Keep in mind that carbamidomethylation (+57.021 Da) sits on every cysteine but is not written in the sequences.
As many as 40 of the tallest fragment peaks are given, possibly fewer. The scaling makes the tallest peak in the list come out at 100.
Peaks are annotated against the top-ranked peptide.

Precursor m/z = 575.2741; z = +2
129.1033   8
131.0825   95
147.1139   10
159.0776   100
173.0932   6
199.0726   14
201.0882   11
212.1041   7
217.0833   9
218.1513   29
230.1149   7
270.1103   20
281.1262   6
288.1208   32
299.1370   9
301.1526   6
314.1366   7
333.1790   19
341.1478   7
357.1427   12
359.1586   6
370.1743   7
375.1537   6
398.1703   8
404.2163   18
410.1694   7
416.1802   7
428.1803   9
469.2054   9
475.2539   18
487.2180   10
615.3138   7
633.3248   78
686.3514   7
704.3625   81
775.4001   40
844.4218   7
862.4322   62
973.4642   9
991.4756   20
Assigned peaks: 147.1139 (y1 +K), 218.1513 (y2 +A), 333.1790 (y3 +D), 404.2163 (y4 +A), 475.2539 (y5 +A), 633.3248 (y7 +GT), 704.3625 (y8 +A), 775.4001 (y9 +A), 862.4322 (y10 +S), 991.4756 (y11 +E), 159.0776 (b2 +SA), 288.1208 (b3 +E), 375.1537 (b4 +S), 129.1033 (y1-H2O), 615.3138 (y7-H2O), 686.3514 (y8-H2O), 844.4218 (y10-H2O), 973.4642 (y11-H2O), 270.1103 (b3-H2O), 357.1427 (b4-H2O), 428.1803 (b5-H2O), 131.0825 (a2), 173.0932 (int. TA), 199.0726 (int. ES-H2O), 201.0882 (int. AE), 212.1041 (int. SAA-H2O), 217.0833 (int. ES), 230.1149 (int. SAA), 301.1526 (int. AAGT), 359.1586 (int. AESA)
Top hit: SAESAAGTAADAK 99%
Mods: none
Formula: C45H76N14O21
Calculated monoisotopic mass: 1148.5309 Da
Matched intensity: 91%
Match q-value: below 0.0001
From protein: Perilipin-4-like isoform X1 (LOC113502218, A0A7E5WFK9)
Location: 59-71
Organism: Trichoplusia ni
Precursor neutral mass: 1148.534 Da

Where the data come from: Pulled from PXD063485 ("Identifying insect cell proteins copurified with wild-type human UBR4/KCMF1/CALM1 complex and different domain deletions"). The sample was taken from Trichoplusia ni. Conditions of this sample: strain: High Five cells; material: purified recombinant human UBR4/KCMF1/CALM1 complex with copurified insect proteins; extract: HisTrap affinity and size-exclusion purification. Protease: trypsin. Instrument used: Orbitrap Exploris 480. Fragmentation used: HCD.